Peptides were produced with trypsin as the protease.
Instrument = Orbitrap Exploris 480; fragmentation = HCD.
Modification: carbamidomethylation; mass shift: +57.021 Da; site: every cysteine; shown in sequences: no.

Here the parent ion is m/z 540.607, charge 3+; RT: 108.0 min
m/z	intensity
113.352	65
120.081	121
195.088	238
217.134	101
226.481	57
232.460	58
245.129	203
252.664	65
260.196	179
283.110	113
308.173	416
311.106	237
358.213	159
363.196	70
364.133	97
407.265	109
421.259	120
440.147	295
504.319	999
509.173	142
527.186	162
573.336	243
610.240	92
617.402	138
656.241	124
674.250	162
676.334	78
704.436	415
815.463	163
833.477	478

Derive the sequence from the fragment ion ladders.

Taking the precursor at m/z 540.607 with its charge of 3+, we get a neutral mass of 1618.799 Da.

y ions in order from the C-terminus, measured from water plus a proton (19.018):
y2 260.196: +241.178 = possibly K + L/I (order not shown)
y3 407.265: +147.069 = F
y4 504.319: +97.054 = P
y5 617.402: +113.083 = L/I
y6 704.436: +87.034 = S
y7 833.477: +129.041 = E
Subtract the last y ion from the whole peptide (MH+): 786.33 = a stretch that the mass alone does not identify

Beginning at a proton (1.007), read the b ions from the N-terminus:
b2 311.106: +310.099 = possibly M(+15.99) + Y (order not shown)
b3 440.147: +129.041 = E
b4 527.186: +87.039 = S
b5 674.250: +147.064 = F

The complement of y 833.477 lies 113.09 from b 674.250: L/I

Together the steps give {310.099}ESFLESLPF{241.178}, with each open stretch written as its mass. L is written for L/I.

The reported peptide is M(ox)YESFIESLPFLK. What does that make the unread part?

M(ox)Y weighs 310.099, for the gap of 310.099.
LK weighs 241.179, for the gap of 241.178.
Whole peptide: calculated 1618.795 Da, measured 1618.799.

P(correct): 99%
Fragment annotation: 260.20 -> y(2)+ +LK | 407.27 -> y(3)+ +F | 504.32 -> y(4)+ +P | 252.66 -> y(4)++ | 617.40 -> y(5)+ +L | 704.44 -> y(6)+ +S | 833.48 -> y(7)+ +E | 311.11 -> b(2)+ +M(ox)Y | 440.15 -> b(3)+ +E | 527.19 -> b(4)+ +S | 674.25 -> b(5)+ +F | 815.46 -> y(7)-H2O+ | 509.17 -> b(4)-H2O+ | 656.24 -> b(5)-H2O+ | 283.11 -> a(2)+ | 217.13 -> internal PF-CO | 245.13 -> internal PF | 358.21 -> internal LPF | 120.08 -> F immonium